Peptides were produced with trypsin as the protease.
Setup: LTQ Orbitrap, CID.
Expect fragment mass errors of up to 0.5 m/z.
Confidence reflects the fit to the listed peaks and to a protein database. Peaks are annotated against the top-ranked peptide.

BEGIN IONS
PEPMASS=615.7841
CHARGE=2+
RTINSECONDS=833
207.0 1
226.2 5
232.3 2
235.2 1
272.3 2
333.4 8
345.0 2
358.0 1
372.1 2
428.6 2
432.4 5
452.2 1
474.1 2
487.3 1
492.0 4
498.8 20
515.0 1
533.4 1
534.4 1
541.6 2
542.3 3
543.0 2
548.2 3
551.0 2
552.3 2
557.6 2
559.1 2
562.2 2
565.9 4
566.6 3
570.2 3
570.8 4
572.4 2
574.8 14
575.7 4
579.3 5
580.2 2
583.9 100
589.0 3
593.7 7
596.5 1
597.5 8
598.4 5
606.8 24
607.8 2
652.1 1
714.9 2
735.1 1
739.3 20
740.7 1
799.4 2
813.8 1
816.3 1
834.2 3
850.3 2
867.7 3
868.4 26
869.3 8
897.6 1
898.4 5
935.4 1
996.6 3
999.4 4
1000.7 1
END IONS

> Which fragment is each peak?
333.4: y3 | 432.4: y4 | 498.8: y8^2 | 542.3: y9^2 | 579.3: y5 | 580.2: y5 iso1 | 606.8: prec-H2O^2 | 739.3: y6 | 868.4: y7 | 869.3: y7 iso1 | 898.4: b7 | 996.6: y8 | 999.4: b8

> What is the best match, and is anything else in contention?
M[+15.9949]SKEC[+57.0215]FVTGR, high, 99%